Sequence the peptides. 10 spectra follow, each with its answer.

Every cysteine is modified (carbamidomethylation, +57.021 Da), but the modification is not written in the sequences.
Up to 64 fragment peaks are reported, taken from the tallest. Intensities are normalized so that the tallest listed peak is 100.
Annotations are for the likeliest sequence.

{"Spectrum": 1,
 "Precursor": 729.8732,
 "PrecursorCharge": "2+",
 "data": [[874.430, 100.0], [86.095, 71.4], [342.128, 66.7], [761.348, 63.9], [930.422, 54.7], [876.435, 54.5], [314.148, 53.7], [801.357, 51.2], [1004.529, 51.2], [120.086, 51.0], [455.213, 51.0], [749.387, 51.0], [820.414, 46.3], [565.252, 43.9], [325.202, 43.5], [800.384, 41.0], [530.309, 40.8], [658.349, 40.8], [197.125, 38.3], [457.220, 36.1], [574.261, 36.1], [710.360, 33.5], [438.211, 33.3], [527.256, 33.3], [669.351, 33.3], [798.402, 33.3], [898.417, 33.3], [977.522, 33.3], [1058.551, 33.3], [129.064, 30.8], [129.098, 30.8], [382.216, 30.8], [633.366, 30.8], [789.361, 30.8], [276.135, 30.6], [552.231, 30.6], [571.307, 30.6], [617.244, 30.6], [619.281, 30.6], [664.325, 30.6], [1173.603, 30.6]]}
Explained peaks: {"86.095": "immonium L/I", "342.128": "b3+", "455.213": "b4+", "619.281": "y5-NH3+", "710.360": "b7+", "749.387": "y6+", "820.414": "y7+", "1004.529": "y9+"}
Best match: DPELALAIESCLK (prob. 0.90)
Chemical formula: C63H107N15O22S
Source protein: Structural maintenance of chromosomes protein 6 (SMC6, Q96SB8)
Protein positions: 516-528

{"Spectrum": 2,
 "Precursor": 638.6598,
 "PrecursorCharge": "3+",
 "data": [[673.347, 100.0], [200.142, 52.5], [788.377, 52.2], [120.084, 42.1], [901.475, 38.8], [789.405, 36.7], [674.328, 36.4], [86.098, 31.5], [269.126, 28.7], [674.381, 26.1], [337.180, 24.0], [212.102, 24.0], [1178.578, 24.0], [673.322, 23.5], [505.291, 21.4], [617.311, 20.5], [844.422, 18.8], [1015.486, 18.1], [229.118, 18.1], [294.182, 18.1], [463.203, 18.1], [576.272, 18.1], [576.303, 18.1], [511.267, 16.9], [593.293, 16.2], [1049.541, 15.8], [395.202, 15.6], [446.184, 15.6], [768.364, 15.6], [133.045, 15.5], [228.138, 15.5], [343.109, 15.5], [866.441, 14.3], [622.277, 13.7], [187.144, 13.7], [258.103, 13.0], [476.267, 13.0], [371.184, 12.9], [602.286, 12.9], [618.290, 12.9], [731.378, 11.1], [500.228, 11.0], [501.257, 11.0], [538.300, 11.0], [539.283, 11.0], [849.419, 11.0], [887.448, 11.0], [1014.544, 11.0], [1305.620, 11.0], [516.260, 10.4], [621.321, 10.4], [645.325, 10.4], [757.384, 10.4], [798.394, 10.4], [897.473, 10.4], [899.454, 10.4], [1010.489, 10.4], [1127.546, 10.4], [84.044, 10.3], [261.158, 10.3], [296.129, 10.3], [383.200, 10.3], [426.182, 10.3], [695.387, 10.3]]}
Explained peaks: {"84.044": "immonium E-H2O", "86.098": "immonium L/I", "120.084": "immonium F", "133.045": "immonium C(cam)", "200.142": "a2+", "228.138": "b2+", "269.126": "int PNG", "337.180": "y5++", "446.184": "y3-NH3+", "463.203": "y3+", "516.260": "y8-NH3++", "576.303": "y4+", "673.347": "y5+", "788.377": "y6+", "849.419": "b8-NH3+", "866.441": "b8+", "901.475": "y7+", "1305.620": "y10+"}
Best match: NIPNGLQEFLDPLCQR (prob. 0.90)
Chemical formula: C83H132N24O26S
Source protein: Afadin (AFDN, P55196)
Protein positions: 947-962

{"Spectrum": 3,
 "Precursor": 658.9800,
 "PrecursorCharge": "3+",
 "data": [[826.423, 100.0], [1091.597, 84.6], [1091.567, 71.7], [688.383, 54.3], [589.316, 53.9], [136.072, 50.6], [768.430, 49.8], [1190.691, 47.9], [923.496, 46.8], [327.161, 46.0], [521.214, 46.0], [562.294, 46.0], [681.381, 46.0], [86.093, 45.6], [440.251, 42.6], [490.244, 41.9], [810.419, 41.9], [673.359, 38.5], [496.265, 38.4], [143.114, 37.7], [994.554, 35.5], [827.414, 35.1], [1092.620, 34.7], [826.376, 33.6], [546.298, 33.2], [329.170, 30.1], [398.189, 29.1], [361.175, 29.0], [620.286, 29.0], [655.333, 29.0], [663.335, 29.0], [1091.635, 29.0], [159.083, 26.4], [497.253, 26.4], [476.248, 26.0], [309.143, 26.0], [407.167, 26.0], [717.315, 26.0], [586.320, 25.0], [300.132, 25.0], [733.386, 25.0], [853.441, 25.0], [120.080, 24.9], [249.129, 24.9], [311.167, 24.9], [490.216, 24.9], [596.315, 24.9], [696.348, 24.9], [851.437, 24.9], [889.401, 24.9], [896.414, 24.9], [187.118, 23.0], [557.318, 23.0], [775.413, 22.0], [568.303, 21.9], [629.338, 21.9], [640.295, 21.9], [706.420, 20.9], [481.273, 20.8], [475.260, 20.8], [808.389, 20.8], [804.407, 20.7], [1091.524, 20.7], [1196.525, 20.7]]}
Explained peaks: {"120.080": "immonium F", "475.260": "y4+", "557.318": "b5+", "562.294": "y5+", "596.315": "b6-H2O+", "663.335": "y6+", "808.389": "y7-H2O+", "889.401": "b8+"}
Best match: TGLWVGDCFIYTSSVNR (prob. 0.90)
Chemical formula: C88H131N23O27S
Source protein: Coatomer subunit beta' (COPB2, P35606)
Protein positions: 526-542

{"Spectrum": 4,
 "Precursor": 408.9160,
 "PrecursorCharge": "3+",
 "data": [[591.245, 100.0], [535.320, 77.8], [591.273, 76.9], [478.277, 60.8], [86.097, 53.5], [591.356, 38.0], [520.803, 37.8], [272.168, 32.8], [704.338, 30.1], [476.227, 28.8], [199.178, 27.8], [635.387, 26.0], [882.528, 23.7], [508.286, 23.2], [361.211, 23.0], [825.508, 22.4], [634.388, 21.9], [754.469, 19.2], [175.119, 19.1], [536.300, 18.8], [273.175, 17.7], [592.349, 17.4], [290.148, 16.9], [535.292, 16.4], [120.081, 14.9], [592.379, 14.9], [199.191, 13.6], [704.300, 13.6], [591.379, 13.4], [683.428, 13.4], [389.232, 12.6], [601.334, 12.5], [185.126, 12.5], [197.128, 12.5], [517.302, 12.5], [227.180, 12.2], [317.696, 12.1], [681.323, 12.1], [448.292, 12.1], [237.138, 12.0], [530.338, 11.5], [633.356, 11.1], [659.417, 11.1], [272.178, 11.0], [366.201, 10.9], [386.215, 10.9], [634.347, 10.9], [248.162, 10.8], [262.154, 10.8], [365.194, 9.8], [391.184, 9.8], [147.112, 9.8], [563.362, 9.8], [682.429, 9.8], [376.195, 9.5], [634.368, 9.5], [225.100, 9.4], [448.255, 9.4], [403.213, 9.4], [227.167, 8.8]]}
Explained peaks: {"86.097": "immonium L/I", "147.112": "y1+", "237.138": "b2+", "248.162": "y2+", "317.696": "y6++", "365.194": "b3+", "389.232": "b7++", "478.277": "b4+", "517.302": "y5-H2O+", "563.362": "a5+", "591.356": "b5+", "634.368": "y6+"}
Best match: VHQLLVSSLTK (prob. 0.99)
Chemical formula: C55H97N15O16
Source protein: HEAT repeat-containing protein 5A (HEATR5A, Q86XA9)
Protein positions: 1360-1370

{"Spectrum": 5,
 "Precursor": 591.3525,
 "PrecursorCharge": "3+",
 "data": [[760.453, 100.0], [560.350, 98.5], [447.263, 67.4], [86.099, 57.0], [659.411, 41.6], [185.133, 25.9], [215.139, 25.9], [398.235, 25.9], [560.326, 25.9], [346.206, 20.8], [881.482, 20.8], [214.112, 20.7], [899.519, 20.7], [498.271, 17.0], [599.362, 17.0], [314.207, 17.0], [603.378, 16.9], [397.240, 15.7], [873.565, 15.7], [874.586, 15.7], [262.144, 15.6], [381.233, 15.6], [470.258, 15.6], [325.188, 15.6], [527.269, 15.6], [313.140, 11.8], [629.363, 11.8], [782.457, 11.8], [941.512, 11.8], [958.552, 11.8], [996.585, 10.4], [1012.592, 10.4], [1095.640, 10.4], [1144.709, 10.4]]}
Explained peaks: {"86.099": "immonium L/I", "185.133": "b2+", "215.139": "int TL", "314.207": "int LTV", "346.206": "y3+", "398.235": "b4+", "447.263": "y4+", "560.350": "y5+", "629.363": "y12-H2O++", "659.411": "y6+", "760.453": "y7+", "881.482": "b9-H2O+", "899.519": "b9+", "1012.592": "b10+", "1095.640": "b11-H2O+", "1144.709": "y11+"}
Best match: LAVNVMGTLLTVLTQAK (prob. 0.99)
Chemical formula: C79H142N20O23S
Source protein: Integrator complex subunit 2 (INTS2, Q9H0H0)
Protein positions: 1079-1095

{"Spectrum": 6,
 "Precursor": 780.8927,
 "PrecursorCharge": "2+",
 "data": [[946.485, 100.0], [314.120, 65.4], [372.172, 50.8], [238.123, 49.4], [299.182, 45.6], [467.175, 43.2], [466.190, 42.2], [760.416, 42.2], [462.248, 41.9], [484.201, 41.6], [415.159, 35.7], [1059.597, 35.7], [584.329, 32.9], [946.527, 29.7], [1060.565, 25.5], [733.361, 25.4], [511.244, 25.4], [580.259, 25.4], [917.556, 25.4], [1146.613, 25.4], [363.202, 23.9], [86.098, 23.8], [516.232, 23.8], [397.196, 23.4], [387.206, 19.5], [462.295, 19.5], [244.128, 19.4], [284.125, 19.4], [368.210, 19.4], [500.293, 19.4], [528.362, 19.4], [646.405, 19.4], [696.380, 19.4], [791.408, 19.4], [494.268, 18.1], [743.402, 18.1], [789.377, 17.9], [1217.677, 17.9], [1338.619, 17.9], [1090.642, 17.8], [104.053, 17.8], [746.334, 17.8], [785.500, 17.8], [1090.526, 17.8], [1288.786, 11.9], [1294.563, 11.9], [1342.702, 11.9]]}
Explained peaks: {"86.098": "immonium L/I", "104.053": "immonium M", "244.128": "y2-H2O+", "314.120": "b3+", "415.159": "b4+", "462.248": "y4+", "743.402": "y7-NH3+", "760.416": "y7+", "946.485": "y8+", "1059.597": "y9+", "1146.613": "y10+"}
Best match: (pyro)-QAMTSIWNALVTDK (prob. 0.90)
Chemical formula: C69H109N17O22S
Source protein: Proteasome adapter and scaffold protein ECM29 (ECPAS, Q5VYK3)
Protein positions: 1140-1153

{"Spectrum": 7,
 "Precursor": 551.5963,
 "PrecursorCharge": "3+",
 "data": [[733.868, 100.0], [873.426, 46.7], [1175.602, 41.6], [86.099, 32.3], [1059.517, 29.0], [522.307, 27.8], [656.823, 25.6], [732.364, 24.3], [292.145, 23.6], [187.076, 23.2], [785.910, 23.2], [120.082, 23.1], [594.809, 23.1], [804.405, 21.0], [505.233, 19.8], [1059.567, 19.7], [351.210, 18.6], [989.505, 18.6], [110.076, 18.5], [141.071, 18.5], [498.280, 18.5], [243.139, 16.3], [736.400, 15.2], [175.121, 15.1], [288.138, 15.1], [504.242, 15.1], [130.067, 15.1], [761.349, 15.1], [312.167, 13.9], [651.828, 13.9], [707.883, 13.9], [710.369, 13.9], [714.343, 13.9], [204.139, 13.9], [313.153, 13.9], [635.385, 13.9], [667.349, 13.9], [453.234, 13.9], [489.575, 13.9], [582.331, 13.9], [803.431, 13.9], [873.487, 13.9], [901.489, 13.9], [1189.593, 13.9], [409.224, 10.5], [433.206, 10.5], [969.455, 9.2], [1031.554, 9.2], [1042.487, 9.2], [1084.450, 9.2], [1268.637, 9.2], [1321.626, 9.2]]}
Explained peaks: {"110.076": "immonium H", "120.082": "immonium F", "187.076": "b2+", "204.139": "y2+", "292.145": "int PGH", "351.210": "y3+", "498.280": "y4+", "656.823": "y10++", "733.868": "y12++", "803.431": "y7+", "989.505": "y8+", "1175.602": "y9+"}
Best match: ADPGHWWASFFFGK (prob. 0.90)
Chemical formula: C83H101N19O18
Source protein: Pancreatic progenitor cell differentiation and proliferation factor (PPDPF, Q9H3Y8)
Protein positions: 49-62

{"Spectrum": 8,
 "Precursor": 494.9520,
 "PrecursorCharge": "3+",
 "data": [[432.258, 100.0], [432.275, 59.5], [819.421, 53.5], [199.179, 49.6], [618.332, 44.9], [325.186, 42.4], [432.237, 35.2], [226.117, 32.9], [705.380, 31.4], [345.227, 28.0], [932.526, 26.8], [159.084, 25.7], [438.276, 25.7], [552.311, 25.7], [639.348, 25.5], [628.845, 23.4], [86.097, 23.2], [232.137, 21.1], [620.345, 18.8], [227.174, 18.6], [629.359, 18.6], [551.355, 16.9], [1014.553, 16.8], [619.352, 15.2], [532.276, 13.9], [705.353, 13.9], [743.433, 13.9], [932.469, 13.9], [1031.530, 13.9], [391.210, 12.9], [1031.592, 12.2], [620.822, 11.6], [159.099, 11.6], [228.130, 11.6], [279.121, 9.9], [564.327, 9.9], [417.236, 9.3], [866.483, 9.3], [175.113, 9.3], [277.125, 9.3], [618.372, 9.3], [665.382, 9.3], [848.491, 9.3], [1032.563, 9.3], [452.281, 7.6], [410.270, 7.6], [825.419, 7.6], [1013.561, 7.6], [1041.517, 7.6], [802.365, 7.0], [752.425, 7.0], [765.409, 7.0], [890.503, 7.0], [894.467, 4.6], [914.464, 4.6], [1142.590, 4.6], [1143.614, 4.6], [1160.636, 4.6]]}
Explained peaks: {"86.097": "immonium L/I", "199.179": "a2+", "226.117": "int PQ", "227.174": "b2+", "232.137": "y2+", "325.186": "int PQV", "345.227": "y3+", "432.258": "y4+", "452.281": "b4+", "551.355": "b5+", "552.311": "int PQVLN", "618.332": "y5+", "628.845": "y11++", "639.348": "int PQVLNS", "705.380": "y6+", "819.421": "y7+", "848.491": "b8-NH3+", "1013.561": "y9-H2O+", "1014.553": "y9-NH3+", "1142.590": "y10-NH3+"}
Best match: LLPQVLNSWSIGR (prob. 0.99)
Chemical formula: C68H111N19O18
Source protein: Proline-, glutamic acid- and leucine-rich protein 1 (PELP1, Q8IZL8)
Protein positions: 401-413

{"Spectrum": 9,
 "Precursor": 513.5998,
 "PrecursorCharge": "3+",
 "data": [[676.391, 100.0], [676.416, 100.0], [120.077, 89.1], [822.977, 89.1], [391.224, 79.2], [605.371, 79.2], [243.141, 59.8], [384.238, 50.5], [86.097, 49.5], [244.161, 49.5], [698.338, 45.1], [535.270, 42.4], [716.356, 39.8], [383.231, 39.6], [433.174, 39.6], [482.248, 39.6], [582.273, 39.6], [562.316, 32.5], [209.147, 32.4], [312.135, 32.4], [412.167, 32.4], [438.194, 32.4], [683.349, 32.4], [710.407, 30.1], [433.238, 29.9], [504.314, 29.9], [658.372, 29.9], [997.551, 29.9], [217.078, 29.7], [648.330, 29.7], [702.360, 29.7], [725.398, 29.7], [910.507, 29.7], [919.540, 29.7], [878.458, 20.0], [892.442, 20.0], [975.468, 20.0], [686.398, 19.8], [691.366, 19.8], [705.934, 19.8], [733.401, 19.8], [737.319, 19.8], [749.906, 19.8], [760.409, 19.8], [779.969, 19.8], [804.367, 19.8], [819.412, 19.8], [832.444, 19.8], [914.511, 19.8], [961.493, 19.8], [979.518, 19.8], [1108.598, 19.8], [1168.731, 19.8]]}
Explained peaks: {"86.097": "immonium L/I", "244.161": "y2+", "504.314": "y4+", "605.371": "y5+", "676.391": "y6+", "698.338": "b7-H2O+", "716.356": "b7+", "910.507": "y8+", "979.518": "y9-H2O+", "997.551": "y9+"}
Best match: GLLEESSFATLFPK (prob. 0.90)
Chemical formula: C72H111N15O22
Source protein: KRR1 small subunit processome component homolog (KRR1, Q13601)
Protein positions: 53-66

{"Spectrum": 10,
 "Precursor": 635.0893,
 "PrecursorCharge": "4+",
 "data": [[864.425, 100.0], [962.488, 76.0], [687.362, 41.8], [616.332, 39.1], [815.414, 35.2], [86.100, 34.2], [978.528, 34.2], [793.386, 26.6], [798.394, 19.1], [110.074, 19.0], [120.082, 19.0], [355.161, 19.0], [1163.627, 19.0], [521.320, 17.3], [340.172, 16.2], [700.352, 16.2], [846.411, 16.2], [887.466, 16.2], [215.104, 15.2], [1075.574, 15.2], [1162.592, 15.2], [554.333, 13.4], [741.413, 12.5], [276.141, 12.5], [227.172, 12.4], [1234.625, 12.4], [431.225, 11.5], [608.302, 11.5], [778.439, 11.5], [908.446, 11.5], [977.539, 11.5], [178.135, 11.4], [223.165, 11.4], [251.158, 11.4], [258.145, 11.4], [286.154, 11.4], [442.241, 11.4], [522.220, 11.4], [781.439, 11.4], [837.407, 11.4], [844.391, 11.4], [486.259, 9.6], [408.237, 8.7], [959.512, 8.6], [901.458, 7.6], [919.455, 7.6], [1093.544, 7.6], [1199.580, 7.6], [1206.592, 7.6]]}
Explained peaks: {"110.074": "immonium H", "120.082": "immonium F", "215.104": "int DV", "258.145": "int VAS", "687.362": "y6+", "793.386": "b7+", "798.394": "y7-NH3+", "815.414": "y7+", "846.411": "b8-H2O+", "864.425": "b8+", "962.488": "y8+", "1075.574": "y9+", "1162.592": "y10+"}
Best match: LGQHIEDALLDVASLFQAGQHFK (prob. 0.90)
Chemical formula: C115H177N31O34
Source protein: Palmitoyl thioesterase CPT1C (CPT1C, Q8TCG5)
Protein positions: 747-769

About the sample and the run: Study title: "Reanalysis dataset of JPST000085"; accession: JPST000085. The sample is from Homo sapiens. Deep single-shot proteome profiling of a human induced pluripotent stem cell line using a two-meter monolithic silica C18 capillary column without prefractionation. There are no experimental groups; runs appear to be repeated analyses of three samples. iPSC (585A1) protein digest analysed without prefractionation on a 2-m monolithic silica C18 capillary column, TripleTOF 5600; searched with ProteinPilot, X!Tandem and Comet against UniProt/Swiss-Prot human, 1% FDR. The proteins underwent trypsin digestion. Spectra were acquired on TripleTOF 5600.